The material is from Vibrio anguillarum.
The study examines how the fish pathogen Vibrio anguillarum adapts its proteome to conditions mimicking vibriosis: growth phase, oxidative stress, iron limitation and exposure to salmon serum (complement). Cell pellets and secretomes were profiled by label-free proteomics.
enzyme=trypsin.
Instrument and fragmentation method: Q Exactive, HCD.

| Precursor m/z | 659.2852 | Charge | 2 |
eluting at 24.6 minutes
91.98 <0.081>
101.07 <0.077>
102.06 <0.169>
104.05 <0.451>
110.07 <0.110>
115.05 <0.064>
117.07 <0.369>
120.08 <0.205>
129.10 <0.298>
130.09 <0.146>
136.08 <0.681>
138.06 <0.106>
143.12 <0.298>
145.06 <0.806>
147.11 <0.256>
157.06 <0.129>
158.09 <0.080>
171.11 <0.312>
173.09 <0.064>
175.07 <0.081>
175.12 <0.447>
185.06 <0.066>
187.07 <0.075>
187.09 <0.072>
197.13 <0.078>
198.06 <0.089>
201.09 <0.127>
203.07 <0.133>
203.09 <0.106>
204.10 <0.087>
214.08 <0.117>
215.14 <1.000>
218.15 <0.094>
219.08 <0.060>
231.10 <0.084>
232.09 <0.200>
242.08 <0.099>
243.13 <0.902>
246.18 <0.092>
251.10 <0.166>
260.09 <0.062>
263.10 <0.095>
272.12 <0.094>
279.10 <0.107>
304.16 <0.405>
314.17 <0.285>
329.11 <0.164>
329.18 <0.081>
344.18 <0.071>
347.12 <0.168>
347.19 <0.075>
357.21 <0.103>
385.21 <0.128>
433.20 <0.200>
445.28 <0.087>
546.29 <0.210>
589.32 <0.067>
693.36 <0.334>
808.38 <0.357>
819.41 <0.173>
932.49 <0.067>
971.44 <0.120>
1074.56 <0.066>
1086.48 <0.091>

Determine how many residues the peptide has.
Number of residues: 11.

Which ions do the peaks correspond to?
175.12: y(1) +R
304.16: y(2) +E
433.20: y(3) +E
546.29: y(4) +L
693.36: y(5) +F
808.38: y(6) +D
971.44: y(7) +Y
1086.48: y(8) +D
145.06: b(2) +SG
232.09: b(3) +S
347.12: b(4) +D
158.09: y(1)-NH3
214.08: b(3)-H2O
329.11: b(4)-H2O
117.07: a(2)
204.10: a(3)
175.07: int SD-CO
185.06: int SD-H2O
203.07: int SD
242.08: int GSD-H2O
251.10: int DY-CO
260.09: int GSD
263.10: int DF
279.10: int DY
102.06: immonium E
120.08: immonium F
136.08: immonium Y

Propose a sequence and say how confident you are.
- SGSDYDFLEER - 99%
Apparently also in the isolation window: IEAAITELEEAK, charge 2, m/z 658.85; its peaks: y(1) 147.11, y(2) 218.15, b(2) 243.13, b(3) 314.17, y(3) 347.19, b(4) 385.21, y(5) 589.32, y(7) 819.41, y(8) 932.49, y(10) 1074.56